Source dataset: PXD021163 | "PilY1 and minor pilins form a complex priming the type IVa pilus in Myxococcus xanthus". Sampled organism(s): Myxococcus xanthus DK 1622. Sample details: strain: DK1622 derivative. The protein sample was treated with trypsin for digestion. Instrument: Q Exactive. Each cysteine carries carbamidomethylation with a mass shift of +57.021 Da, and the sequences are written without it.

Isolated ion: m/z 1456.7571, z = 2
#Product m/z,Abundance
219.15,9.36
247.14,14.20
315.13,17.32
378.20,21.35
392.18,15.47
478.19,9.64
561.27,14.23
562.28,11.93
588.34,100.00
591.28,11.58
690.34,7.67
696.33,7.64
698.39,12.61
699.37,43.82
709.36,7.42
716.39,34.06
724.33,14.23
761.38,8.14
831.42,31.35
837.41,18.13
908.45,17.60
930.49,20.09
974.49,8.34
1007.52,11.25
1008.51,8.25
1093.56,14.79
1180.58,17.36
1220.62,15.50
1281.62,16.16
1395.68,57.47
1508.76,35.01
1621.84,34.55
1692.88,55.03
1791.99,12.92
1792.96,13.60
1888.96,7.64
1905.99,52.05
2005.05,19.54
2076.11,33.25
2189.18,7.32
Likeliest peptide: FVAQDYIAVNVALINTSYVDQPLGSSK (99%)
Theoretical neutral mass: 2911.4967 Da; From protein: Outer membrane beta-barrel domain-containing protein (MXAN_2539, Q1D9B5); Position in protein: 222-248; Species: Myxococcus xanthus; Measured neutral mass: 2911.500 Da; Order not shown by the fragments: F1-V2, A3-D5, N10-V11, P22-L23, G24-K27
Fragment annotation:
219.15 → a2
247.14 → b2
315.13 → int(AQD)
378.20 → y4
392.18 → int(DYI)
478.19 → int(AQDY)
561.27 → b5
588.34 → y6
696.33 → a6
698.39 → y7-H2O
699.37 → y7-NH3
716.39 → y7
724.33 → b6
831.42 → y8
837.41 → b7
908.45 → b8
930.49 → y9
1007.52 → b9
1093.56 → y10
1180.58 → y11
1220.62 → b11
1281.62 → y12
1395.68 → y13
1508.76 → y14
1621.84 → y15
1692.88 → y16
1888.96 → y18-NH3
1905.99 → y18
2005.05 → y19
2076.11 → y20
2189.18 → y21